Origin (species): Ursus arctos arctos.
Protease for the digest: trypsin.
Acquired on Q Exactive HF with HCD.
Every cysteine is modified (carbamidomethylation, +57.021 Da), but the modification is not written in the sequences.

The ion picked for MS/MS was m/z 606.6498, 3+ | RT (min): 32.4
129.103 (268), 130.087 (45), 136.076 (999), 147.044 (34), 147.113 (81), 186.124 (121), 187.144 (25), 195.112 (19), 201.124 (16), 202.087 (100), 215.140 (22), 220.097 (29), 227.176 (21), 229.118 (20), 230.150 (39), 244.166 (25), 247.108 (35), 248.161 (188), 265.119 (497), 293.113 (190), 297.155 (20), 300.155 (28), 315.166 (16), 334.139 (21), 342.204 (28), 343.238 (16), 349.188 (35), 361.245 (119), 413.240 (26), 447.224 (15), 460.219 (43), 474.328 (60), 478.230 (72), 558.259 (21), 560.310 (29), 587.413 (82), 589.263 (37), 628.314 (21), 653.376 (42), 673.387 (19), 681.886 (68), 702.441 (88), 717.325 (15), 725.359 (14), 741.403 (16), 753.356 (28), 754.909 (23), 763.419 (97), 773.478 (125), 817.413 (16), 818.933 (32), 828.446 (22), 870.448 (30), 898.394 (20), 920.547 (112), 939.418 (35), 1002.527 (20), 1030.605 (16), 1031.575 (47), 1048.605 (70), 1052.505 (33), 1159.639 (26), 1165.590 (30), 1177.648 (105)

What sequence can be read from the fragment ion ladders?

The precursor ion at m/z 606.6498 carries charge 3+, so its neutral mass is 1816.928 Da.

y series, reading in from the C-terminus, initial value water plus a proton (19.018):
y1 147.113: +128.095 = K
y2 248.161: +101.048 = T
y3 361.245: +113.084 = L/I
y4 474.328: +113.083 = L/I
y5 587.413: +113.085 = L/I
y6 702.441: +115.028 = D
y7 773.478: +71.037 = A
y8 920.547: +147.069 = F
y9 1048.605: +128.058 = Q
y10 1177.648: +129.043 = E
The last y ion falls 640.29 short of MH+, which corresponds to an open gap

Stepping through the b ions from the N-terminus, beginning from a proton (1.007):
b2 293.113: +292.106 = a mass that would fit E + Y
b(n) 898.394: +605.281 = an open gap

The complement of y 1177.648 lies 348.18 from b 293.113: an open gap

What the steps support is [292.106][348.18]EQFADLLLTK; they leave the rest open. Read L as L or I.

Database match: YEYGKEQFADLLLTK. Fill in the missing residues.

292.106: YE, 292.106 by calculation
348.18: YGK, 348.180 by calculation
Calculated mass 1816.925 Da; observed 1816.928 Da.

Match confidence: confident, 99%
Fragment annotation: 129.103 is y(1)-H2O; 130.087 is y(1)-NH3; 136.076 is Y immonium; 147.113 is y(1); 186.124 is int. GK; 187.144 is int. LT-CO; 201.124 is int. DL-CO; 215.140 is int. LT; 227.176 is int. LL; 229.118 is int. DL; 230.150 is y(2)-H2O; 248.161 is y(2); 265.119 is a(2); 293.113 is b(2); 297.155 is int. GKE-H2O; 300.155 is int. ADL; 315.166 is int. GKE; 334.139 is int. FAD; 342.204 is int. DLL; 343.238 is y(3)-H2O; 349.188 is int. YGK; 361.245 is y(3); 413.240 is int. ADLL; 447.224 is int. FADL; 474.328 is y(4); 478.230 is int. EYGK; 587.413 is y(5); 653.376 is y(11)^2; 681.886 is y(12)^2; 702.441 is y(6); 754.909 is y(13)-NH3^2; 763.419 is y(13)^2; 773.478 is y(7); 818.933 is y(14)-H2O^2; 898.394 is b(7); 920.547 is y(8); 1031.575 is y(9)-NH3; 1048.605 is y(9); 1159.639 is y(10)-H2O; 1177.648 is y(10)